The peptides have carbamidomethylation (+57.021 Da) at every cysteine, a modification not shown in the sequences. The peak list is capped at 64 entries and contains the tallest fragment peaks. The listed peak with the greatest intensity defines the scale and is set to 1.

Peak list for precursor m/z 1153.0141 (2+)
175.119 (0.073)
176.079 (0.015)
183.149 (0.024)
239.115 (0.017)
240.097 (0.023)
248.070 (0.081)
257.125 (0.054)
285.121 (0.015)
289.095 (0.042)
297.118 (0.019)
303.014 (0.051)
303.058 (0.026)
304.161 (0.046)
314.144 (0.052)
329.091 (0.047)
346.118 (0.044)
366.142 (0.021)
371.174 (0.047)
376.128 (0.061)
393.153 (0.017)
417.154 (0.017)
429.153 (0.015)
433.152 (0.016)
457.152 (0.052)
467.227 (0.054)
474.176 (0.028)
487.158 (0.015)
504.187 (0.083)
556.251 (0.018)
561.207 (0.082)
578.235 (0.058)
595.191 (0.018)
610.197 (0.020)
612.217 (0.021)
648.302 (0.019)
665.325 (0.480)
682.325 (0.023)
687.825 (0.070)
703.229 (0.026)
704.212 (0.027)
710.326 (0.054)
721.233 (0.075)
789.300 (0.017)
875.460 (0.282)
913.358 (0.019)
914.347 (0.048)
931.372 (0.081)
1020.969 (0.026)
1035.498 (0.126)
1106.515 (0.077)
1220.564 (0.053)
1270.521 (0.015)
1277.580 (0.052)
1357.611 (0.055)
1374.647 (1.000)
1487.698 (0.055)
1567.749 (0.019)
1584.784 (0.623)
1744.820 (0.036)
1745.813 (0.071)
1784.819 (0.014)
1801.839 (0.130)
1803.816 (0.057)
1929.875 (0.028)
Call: SCQQGCPLPGNACPLPTYER - very strong, 99%
Modified residues: only the fixed ones
Calculated mass: 2304.0086 Da
Precursor error: +2.2 ppm
Share of listed intensity explained: 86%
Backbone bonds with an ion: 15 of 19
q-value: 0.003
Precursor neutral mass: 2304.014 Da
Order not shown by the fragments: S1-C2, P7-L8, P14-L15, P16-T17
Annotation: 175.119 (y1) | 304.161 (y2) | 467.227 (y3) | 665.325 (y5) | 875.460 (y7) | 1035.498 (y8) | 1106.515 (y9) | 1220.564 (y10) | 1277.580 (y11) | 1374.647 (y12) | 687.825 (y12++) | 1584.784 (y14) | 1744.820 (y15) | 1801.839 (y16) | 1929.875 (y17) | 248.070 (b2) | 376.128 (b3) | 504.187 (b4) | 561.207 (b5) | 721.233 (b6) | 931.372 (b8) | 1270.521 (b12) | 648.302 (y5-NH3) | 1357.611 (y12-NH3) | 1567.749 (y14-NH3) | 1784.819 (y16-NH3) | 1020.969 (y18-NH3++) | 487.158 (b4-NH3) | 703.229 (b6-H2O) | 704.212 (b6-NH3) | 913.358 (b8-H2O) | 914.347 (b8-NH3) | 257.125 (int QQ) | 289.095 (int CQ) | 314.144 (int QQG) | 346.118 (int QGC) | 371.174 (int CPL) | 417.154 (int CQQ) | 474.176 (int CQQG) | 1745.813 (y15 isotope)

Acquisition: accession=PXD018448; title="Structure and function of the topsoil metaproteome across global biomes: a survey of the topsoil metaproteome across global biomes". The proteins were cleaved with trypsin. Run on Q Exactive, fragmented with HCD.